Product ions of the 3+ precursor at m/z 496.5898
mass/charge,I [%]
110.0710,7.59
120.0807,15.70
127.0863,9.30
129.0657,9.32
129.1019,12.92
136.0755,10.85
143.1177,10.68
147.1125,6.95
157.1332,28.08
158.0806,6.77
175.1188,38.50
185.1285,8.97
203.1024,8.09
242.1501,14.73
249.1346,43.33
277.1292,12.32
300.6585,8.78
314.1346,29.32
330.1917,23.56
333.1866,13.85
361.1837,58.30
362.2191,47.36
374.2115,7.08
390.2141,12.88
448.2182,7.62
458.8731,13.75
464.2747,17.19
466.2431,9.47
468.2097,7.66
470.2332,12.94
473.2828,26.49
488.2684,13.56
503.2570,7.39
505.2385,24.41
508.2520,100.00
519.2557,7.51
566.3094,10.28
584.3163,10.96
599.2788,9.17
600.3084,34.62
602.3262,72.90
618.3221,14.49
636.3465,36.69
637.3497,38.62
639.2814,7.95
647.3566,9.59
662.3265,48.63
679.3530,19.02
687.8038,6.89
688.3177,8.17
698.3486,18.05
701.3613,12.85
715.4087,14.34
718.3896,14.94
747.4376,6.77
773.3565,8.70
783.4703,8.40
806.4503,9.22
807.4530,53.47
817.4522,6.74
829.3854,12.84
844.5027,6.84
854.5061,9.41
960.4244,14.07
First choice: GGVIM[+15.9949]DVVTPEQAR (prob. 90%)
Molecular formula: C62H106N18O22S | Monoisotopic mass: 1486.7450 Da | Mass error: +1.7 ppm | Intensity explained: 9% | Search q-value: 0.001 | Protein match: Pyridoxal 5'-phosphate synthase subunit PdxS (pdxS, P9WII9) | Observed mass: 1486.748 Da | Order not fixed by the main ion series: G1-V8, Q12-A13
Fragment assignments: y1 at 175.1188; y5 2+ at 300.6585; y3 at 374.2115; y4 at 503.2570; y5 at 600.3084; y6 at 701.3613
Probably mixed in: ALGIAVYQR (2+), giving b2 at 185.1285; b3 at 242.1501; y3 at 466.2431; y5 at 636.3465; y7 at 806.4503

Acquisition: The sample was sourced from Mycobacterium tuberculosis H37Rv. Digest: trypsin. Run on Orbitrap Eclipse.